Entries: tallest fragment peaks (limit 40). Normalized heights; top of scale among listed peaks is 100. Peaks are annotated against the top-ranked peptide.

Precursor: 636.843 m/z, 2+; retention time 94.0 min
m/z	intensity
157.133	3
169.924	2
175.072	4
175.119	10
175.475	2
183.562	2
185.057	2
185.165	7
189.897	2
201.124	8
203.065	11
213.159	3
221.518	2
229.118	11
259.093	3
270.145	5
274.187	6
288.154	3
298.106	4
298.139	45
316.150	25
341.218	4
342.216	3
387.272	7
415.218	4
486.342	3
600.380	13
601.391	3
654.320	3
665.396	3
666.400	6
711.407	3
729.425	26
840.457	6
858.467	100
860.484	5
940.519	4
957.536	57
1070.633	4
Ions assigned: {"175.119": "y1 +R", "274.187": "y2 +V", "387.272": "y3 +I", "486.342": "y4 +V", "600.380": "y5 +N", "729.425": "y6 +E", "858.467": "y7 +E", "957.536": "y8 +V", "1070.633": "y9 +L", "203.065": "b2 +DS", "316.150": "b3 +L", "415.218": "b4 +V", "711.407": "y6-H2O", "840.457": "y7-H2O", "940.519": "y8-NH3", "185.057": "b2-H2O", "298.139": "b3-H2O", "175.072": "a2", "288.154": "a3", "185.165": "int. LV-CO", "201.124": "int. SL", "213.159": "int. LV", "229.118": "int. VE", "259.093": "int. EE"}
Suggested sequence: DSLVEENVIVR
How sure: near certain
Chemical formula: C54H93N15O20
Share of listed intensity explained: 88%
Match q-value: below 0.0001
From protein: Bifunctional protein GlmU (glmU, O66863)
Stretches of unproven order: D1-S2

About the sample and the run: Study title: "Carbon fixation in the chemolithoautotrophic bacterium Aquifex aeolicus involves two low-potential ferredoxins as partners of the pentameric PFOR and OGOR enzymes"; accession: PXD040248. Species: Aquifex aeolicus. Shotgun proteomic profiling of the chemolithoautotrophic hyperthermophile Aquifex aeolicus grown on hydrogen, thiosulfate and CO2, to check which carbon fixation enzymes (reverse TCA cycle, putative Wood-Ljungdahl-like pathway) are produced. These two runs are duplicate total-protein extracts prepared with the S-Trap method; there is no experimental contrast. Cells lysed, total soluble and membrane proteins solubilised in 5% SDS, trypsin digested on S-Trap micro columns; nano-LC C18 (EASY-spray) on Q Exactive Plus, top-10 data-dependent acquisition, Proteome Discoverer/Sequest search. Conditions of this sample: strain: VF5; material: cells; medium: SME mineral medium with H2/CO2 and thiosulfate; time: late exponential phase; extract: soluble fraction. Proteins were subjected to digestion with trypsin. Fragmentation type: HCD.